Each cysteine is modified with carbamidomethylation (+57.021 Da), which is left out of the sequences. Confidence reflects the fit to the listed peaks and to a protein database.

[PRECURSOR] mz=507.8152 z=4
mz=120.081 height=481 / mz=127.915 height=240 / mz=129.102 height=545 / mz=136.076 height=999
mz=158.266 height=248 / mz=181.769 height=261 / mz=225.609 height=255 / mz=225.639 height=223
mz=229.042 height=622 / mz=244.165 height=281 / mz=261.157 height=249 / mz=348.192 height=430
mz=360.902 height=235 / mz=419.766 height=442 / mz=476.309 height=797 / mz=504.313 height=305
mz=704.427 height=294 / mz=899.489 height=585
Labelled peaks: 120.08 (imm(F)) | 136.08 (imm(Y)) | 244.17 (y2+) | 261.16 (int IF) | 348.19 (int SIF) | 419.77 (b7++) | 476.31 (b8++) | 504.31 (y4+) | 704.43 (y6+)
Proposed peptides:
#1 KRLQIAQLYPISIFIKP (0.90)
Error: +1.1 ppm; Bond coverage: 5 of 16; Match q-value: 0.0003; From protein: Disks large homolog 1 (DLG1, Q12959); Order taken from the database: K1-Q7, Y9-I11, S12-I13, F14-I15, K16-P17

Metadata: The material is from Homo sapiens. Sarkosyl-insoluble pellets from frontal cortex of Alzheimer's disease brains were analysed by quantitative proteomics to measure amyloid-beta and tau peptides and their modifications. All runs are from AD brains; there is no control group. Digestion enzyme: Lys-N. Spectra were acquired by HCD fragmentation; the instrument was Orbitrap Eclipse.